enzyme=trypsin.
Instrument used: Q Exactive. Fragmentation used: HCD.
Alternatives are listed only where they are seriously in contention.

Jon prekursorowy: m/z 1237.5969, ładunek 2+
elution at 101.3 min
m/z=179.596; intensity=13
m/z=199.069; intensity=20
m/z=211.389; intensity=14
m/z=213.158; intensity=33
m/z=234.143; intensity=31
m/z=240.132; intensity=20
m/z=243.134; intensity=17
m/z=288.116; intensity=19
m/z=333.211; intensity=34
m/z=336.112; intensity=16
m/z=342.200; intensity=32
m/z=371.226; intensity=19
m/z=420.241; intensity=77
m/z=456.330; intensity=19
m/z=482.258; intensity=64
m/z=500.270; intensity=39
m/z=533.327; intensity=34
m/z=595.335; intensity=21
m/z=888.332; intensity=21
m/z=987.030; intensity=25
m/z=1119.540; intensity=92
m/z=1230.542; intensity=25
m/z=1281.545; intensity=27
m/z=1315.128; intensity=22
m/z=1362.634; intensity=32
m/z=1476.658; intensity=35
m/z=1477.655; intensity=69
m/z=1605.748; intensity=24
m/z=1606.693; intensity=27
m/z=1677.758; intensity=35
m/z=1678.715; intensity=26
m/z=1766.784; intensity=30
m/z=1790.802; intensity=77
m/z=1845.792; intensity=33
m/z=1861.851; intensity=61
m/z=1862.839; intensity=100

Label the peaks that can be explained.
213.158 b2, 234.143 y2, 243.134 int LE, 288.116 int ESA, 333.211 y3, 342.200 b3, 420.241 y4, 482.258 b5-H2O, 500.270 b5, 533.327 y5, 595.335 b6-H2O, 1119.540 y11, 1362.634 y13, 1476.658 y14, 1605.748 y15, 1790.802 y17, 1861.851 y18, 1862.839 y18 iso1

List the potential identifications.
  VLESAIANAENNEGADIDDLSVSK	0.99

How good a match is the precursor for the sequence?
Calc. m/z 1237.5983, error -1.1 ppm.